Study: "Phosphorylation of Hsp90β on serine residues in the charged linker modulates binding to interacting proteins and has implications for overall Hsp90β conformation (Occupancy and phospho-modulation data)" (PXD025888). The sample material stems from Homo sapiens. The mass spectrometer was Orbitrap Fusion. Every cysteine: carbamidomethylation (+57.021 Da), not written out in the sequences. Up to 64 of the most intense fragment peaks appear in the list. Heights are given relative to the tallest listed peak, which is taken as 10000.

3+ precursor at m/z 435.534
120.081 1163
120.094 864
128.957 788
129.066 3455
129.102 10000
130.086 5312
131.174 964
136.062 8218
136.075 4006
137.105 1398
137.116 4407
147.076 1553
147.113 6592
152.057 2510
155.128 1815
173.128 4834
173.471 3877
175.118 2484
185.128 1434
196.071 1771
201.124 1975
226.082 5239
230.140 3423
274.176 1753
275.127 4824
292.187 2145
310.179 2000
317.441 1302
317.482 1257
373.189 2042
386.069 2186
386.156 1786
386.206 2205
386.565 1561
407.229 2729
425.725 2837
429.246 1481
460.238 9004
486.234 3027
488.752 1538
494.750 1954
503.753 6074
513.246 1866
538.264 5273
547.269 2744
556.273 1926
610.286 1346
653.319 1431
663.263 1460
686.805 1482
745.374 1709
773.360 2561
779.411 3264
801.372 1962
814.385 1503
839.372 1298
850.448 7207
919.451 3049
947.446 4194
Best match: LSSS[Phospho]ASREPYK
Probability correct: 80%
Alternative assignments: LSS[Phospho]SASREPYK (confidence 15%)
Positional isomers that this scan does not fully resolve.
Protein: YTH domain-containing protein 1 (YTHDC1, Q96MU7) | Location: 117-127 | Precursor neutral mass: 1303.580 Da
Explained peaks (best match):
y1-H2O 129.10
y1-NH3 130.09
imm. Y 136.08
y2-NH3^2+ 147.08
y1 147.11
a2 173.13
b2 201.12
y2 310.18
internal-SRE 373.19
y3 407.23
y7^2+ 425.73
y8-H3PO4^2+ 460.24
y9-H3PO4^2+ 503.75
y10-H3PO4^2+ 547.27
y6 779.41
y7 850.45